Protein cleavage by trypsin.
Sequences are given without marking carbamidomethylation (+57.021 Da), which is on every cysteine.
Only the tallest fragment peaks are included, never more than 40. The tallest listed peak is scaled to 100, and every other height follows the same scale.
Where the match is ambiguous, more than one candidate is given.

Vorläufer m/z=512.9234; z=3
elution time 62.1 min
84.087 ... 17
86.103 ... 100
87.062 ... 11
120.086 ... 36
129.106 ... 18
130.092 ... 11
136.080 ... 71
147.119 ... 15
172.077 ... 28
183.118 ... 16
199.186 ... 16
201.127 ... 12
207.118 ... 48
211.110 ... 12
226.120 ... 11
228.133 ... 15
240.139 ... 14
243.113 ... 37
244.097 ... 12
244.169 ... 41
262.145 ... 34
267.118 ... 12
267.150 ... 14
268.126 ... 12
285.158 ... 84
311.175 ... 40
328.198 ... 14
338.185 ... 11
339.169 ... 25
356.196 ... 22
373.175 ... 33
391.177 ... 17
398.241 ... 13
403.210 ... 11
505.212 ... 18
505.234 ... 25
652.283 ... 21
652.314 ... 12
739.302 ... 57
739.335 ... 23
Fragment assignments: 147.12 [y1], 262.15 [y2], 391.18 [y3], 505.23 [y4], 652.28 [y5], 739.34 [y6], 228.13 [b2], 285.16 [b3], 356.20 [b4], 129.11 [y1-H2O], 130.09 [y1-NH3], 373.18 [y3-H2O], 211.11 [b2-NH3], 267.15 [b3-H2O], 268.13 [b3-NH3], 338.19 [b4-H2O], 339.17 [b4-NH3], 328.20 [a4], 243.11 [internal NGA]
Top hit: LNGAITDLSFNEDK, 99%
Mass error: +1.1 ppm | Bond coverage: 9 of 13 | Neutral mass: 1535.748 Da | Order not fixed by the main ion series: L1-N2, I5-L8